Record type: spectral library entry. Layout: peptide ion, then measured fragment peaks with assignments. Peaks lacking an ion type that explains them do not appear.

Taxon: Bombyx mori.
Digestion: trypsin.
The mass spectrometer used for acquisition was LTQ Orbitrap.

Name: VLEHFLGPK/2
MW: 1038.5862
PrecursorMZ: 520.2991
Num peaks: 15
185.164 15 a2+
213.159 6 b2+
301.186 16 y3+
349.702 17 y6++
405.217 52 y7-H2O++
470.764 49 y8++
479.260 6 b4+
561.338 28 y5+
626.328 7 b5+
698.396 57 y6+
739.411 13 b6+
796.434 6 b7+
809.429 7 y7-H2O+
827.438 100 y7+
940.524 5 y8+
Chance of being right: 99%

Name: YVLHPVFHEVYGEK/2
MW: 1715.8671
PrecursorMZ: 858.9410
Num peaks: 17
485.285 9 a4+
496.238 5 y4+
513.280 17 b4+
595.306 5 y5+
602.801 7 y10++
662.326 16 y11-H2O++
671.330 11 y11++
727.871 9 y12++
785.885 8 b13++
1008.474 7 y8+
1107.544 5 y9+
1122.570 5 b9+
1186.590 4 y10-H2O+
1204.597 100 y10+
1221.641 7 b10+
1341.657 5 y11+
1384.704 3 b11+
Chance of being right: 99%